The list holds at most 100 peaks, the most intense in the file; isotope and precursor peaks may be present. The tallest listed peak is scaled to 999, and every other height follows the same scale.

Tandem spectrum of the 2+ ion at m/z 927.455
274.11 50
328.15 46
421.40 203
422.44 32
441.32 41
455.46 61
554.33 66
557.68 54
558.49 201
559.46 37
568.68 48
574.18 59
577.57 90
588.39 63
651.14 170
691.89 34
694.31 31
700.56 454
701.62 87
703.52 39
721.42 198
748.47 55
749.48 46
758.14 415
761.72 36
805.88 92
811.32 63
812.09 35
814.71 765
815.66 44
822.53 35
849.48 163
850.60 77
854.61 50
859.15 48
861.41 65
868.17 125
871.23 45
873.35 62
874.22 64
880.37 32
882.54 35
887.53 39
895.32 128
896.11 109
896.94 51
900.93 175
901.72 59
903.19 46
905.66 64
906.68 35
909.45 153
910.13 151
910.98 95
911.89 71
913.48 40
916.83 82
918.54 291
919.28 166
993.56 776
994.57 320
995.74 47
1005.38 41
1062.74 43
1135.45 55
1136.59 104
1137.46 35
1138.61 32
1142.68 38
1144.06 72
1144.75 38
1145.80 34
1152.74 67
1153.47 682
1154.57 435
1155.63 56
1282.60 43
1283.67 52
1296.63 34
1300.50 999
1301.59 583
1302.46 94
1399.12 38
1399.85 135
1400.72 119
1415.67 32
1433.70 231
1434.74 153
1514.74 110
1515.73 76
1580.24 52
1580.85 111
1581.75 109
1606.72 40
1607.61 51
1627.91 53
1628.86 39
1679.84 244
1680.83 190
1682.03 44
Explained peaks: 1300.50 [y10], 993.56 [y8], 814.71 [y13++], 1153.47 [y9], 1301.59 [y10 13C], 700.56 [y11++], 1154.57 [y9 13C], 758.14 [y12++], 994.57 [y8 13C], 1679.84 [b14], 1433.70 [b12], 421.40 [y3], 558.49 [y4], 721.42 [y5], 1680.83 [b14 13C], 651.14 [y10++], 849.48 [y6], 1434.74 [b12 13C], 1399.85 [y11], 1400.72 [y11 13C], 1580.85 [b13], 1514.74 [y12], 1581.75 [b13 13C], 1136.59 [y9-NH3], 577.57 [y9++], 850.60 [y6 13C], 1515.73 [y12 13C], 554.33 [b5], 861.41 [b7], 455.46 [b4], 1135.45 [y9-H2O], 1627.91 [y13], 1283.67 [y10-NH3], 274.11 [y2], 1282.60 [y10-H2O], 1628.86 [y13 13C], 559.46 [y4 13C], 1137.46 [y9-NH3 13C], 1296.63 [b11], 1415.67 [b12-H2O], 422.44 [y3 13C]
Best hit: LILDVFC[Carbamidomethyl]GSQM[Dioxidation]HFVR
Confidence: 0.90
Mods: carbamidomethylation on C7 and dioxidation on M11; Molecular formula: C82H128N22O23S2; Monoisotopic mass: 1852.8964 Da; Species: Homo sapiens; Order not shown by the fragments: G8-S9

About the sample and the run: Origin (species): Homo sapiens. Recorded for this sample: strain: HEK293T; material: Flag-immunopurified G6PD from cells; genotype: G6PD site-specific acetyl-lysine K403; extract: in-gel trypsin digest of G6PD band. Peptides were generated by digestion with trypsin. MS instrument: LTQ Orbitrap | fragmentation: CID. The fragment scans are low resolution (about ±0.5 m/z).